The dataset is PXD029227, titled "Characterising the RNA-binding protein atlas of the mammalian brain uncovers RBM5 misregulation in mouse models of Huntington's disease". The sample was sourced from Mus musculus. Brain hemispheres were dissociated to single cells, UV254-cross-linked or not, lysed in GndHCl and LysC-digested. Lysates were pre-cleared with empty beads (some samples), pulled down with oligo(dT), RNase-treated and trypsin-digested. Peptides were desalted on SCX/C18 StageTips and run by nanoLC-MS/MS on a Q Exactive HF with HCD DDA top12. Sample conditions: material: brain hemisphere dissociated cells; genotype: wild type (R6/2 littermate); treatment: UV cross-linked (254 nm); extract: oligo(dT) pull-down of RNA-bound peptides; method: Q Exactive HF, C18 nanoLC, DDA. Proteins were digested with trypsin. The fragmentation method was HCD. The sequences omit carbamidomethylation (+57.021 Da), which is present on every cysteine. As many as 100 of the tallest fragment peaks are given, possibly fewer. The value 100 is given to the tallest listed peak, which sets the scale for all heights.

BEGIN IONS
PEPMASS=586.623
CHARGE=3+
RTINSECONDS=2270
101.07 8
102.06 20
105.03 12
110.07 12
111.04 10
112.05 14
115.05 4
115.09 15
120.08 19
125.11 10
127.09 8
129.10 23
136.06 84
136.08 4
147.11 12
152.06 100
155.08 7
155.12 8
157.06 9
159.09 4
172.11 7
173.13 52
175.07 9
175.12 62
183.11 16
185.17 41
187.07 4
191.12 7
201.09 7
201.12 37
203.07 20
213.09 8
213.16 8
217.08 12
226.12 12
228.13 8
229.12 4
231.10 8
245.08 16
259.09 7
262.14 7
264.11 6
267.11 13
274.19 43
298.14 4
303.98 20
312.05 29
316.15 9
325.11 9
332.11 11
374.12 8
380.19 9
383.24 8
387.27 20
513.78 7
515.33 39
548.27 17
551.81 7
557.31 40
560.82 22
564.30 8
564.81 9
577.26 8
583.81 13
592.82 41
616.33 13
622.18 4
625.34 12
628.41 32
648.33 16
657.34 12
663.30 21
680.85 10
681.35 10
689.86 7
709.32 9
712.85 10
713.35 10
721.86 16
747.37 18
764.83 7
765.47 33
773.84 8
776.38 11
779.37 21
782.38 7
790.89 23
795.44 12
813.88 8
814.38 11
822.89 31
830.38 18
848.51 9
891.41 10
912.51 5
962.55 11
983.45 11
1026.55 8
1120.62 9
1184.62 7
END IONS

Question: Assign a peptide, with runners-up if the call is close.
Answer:
1. LSDEEGTNM[+15.9949]HLQLVR [firm]

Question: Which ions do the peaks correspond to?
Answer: 101.07: Q immonium, 102.06: E immonium, 110.07: H immonium, 173.13: a2, 175.12: y1, 183.11: b2-H2O, 201.12: b2, 274.19: y2, 298.14: b3-H2O, 316.15: b3, 332.11: SDE internal, 374.12: DEE internal, 383.24: y6++, 387.27: y3, 513.78: y8++, 515.33: y4, 560.82: y10-CH4SO++, 564.30: y9++, 564.81: y9++ iso1, 583.81: y10-H2O++, 592.82: y10++, 625.34: y11-CH4SO++, 628.41: y5, 648.33: y11-H2O++, 657.34: y11++, 689.86: y12-CH4SO++, 712.85: y12-H2O++, 713.35: y12-H2O++ iso1, 721.86: y12++, 747.37: y13-CH4SO++, 765.47: y6, 779.37: y13++, 790.89: y14-CH4SO++, 813.88: y14-H2O++, 814.38: y14-NH3++, 822.89: y14++, 848.51: y7-CH4SO, 912.51: y7, 962.55: y8-CH4SO, 1026.55: y8, 1120.62: y10-CH4SO, 1184.62: y10

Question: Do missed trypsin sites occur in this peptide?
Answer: No missed cleavages.

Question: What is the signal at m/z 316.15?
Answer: The peak at m/z 316.15 belongs to b3, i.e. the first 3 residues (LSD), charge 1+.